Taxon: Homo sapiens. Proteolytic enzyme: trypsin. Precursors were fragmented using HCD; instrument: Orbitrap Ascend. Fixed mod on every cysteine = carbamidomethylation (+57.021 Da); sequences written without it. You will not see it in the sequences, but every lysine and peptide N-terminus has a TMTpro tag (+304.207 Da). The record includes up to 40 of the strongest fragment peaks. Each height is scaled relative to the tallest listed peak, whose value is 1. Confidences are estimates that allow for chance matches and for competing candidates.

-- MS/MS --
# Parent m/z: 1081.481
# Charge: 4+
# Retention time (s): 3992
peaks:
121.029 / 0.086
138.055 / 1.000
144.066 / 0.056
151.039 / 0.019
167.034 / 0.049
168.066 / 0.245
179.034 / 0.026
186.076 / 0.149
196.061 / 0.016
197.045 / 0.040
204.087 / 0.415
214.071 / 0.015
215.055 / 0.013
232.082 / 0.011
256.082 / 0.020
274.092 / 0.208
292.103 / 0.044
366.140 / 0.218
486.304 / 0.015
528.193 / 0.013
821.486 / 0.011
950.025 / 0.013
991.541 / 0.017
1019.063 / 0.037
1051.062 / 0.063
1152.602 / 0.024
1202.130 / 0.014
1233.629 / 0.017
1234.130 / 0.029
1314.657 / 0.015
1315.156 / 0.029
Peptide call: none found
Measured neutral mass: 4321.895 Da